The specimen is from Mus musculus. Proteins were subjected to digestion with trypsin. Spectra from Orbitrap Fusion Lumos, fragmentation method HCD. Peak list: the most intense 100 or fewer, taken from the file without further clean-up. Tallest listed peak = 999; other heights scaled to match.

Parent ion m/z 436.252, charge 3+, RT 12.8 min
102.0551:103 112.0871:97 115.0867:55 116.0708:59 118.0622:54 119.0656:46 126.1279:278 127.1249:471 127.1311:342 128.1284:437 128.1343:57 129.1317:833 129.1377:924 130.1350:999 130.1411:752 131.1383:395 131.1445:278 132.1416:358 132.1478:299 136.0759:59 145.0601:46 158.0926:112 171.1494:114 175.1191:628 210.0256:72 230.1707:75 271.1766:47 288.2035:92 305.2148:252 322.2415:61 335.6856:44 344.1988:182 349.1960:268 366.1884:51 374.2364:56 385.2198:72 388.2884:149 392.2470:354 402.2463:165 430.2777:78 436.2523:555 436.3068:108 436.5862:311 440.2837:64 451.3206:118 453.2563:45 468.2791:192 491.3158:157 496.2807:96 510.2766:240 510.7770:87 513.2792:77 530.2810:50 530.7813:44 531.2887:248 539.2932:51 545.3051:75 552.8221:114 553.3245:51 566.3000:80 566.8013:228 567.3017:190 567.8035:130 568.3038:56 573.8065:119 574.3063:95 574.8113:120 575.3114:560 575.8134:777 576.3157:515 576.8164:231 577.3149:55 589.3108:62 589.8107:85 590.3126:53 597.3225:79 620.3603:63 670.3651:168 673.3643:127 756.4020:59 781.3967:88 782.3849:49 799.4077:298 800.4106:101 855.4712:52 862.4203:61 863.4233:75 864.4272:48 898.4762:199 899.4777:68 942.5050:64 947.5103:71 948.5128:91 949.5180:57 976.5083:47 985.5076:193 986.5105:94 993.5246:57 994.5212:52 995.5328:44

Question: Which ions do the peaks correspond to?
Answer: 175.1191 = y1 +R; 288.2035 = y2 +I; 402.2463 = y3 +N; 531.2887 = y4 +E; 344.1988 = y5++ +R; 392.2470 = b1 +(+304.21)-S; 491.3158 = b2 +V; 620.3603 = b3 +E; 453.2563 = b5++ +RE; 510.2766 = b6++ +N; 158.0926 = y1-NH3; 271.1766 = y2-NH3; 385.2198 = y3-NH3; 513.2792 = y4-H2O; 670.3651 = y5-NH3; 335.6856 = y5-NH3++; 799.4077 = y6-NH3; 898.4762 = y7-NH3; 436.2523 = parent+++; 102.0551 = E immonium; 112.0871 = R-NH3 immonium; 305.2148 = whole tag; 126.1279 = tag reporter; 127.1249 = tag reporter; 127.1311 = tag reporter; 128.1284 = tag reporter; 128.1343 = tag reporter; 129.1317 = tag reporter; 129.1377 = tag reporter; 130.1350 = tag reporter; 130.1411 = tag reporter; 131.1383 = tag reporter; 131.1445 = tag reporter; 132.1416 = tag reporter; 132.1478 = tag reporter; 436.5862 = parent+++ isotope; 510.7770 = b6++ isotope; 800.4106 = y6-NH3 isotope; 899.4777 = y7-NH3 isotope

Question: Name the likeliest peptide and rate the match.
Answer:
- (+304.21)-SVERENIR, probability 0.99

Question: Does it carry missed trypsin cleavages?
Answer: The peptide has 1, after R4.

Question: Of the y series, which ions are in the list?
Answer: y1, y2, y3, y4 and y5.

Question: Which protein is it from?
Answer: Protein FAM136A (Fam136a, Q9CR98), residues 19 to 26.

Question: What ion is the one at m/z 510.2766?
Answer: The m/z 510.2766 peak is b6++, meaning the first 6 residues (SVEREN), charge 2+.